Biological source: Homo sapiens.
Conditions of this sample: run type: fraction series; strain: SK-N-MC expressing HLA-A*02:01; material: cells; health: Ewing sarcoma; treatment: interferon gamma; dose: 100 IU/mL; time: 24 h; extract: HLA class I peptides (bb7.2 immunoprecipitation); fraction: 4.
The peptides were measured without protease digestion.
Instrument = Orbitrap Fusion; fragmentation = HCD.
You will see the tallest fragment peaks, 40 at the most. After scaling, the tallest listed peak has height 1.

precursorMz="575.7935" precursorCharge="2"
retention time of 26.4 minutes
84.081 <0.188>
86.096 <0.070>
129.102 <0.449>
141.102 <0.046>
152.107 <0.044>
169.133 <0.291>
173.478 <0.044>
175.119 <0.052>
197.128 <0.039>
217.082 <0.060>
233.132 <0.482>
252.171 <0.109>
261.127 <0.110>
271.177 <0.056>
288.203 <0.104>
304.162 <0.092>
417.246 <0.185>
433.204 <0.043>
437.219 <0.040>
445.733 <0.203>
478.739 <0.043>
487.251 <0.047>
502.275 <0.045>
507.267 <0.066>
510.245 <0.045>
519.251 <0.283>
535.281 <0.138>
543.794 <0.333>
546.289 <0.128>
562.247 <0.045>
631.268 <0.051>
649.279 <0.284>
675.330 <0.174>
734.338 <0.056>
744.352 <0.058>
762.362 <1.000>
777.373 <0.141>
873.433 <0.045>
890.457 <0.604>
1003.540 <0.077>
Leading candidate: M(ox)LKSEEERL
Certainty: high, 99%
Competing matches: none found
Mods: oxidation on M1 | Theoretical neutral mass: 1149.5700 Da | Mass error: +2.1 ppm | Share of listed intensity explained: 64% | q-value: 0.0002 | Source protein: Retinoblastoma-associated protein (RB1, P06400) | Position in protein: 460-468 | Precursor neutral mass: 1149.572 Da
Matched peaks: Imm-K-17 = 84.081; Imm-L/I = 86.096; b(2)-64 = 197.128; internal-SE = 217.082; a(2) = 233.132; b(2) = 261.127; y(2)-17 = 271.177; y(2) = 288.203; y(3) = 417.246; y(7)-17^2 = 437.219; y(7)^2 = 445.733; y(8)^2 = 502.275; b(8)^2 = 510.245; precursor-64^2 = 543.794; y(4) = 546.289; y(5) = 675.330; b(6) = 734.338; y(6)-18 = 744.352; y(6) = 762.362; y(7)-17 = 873.433; y(7) = 890.457; y(8) = 1003.540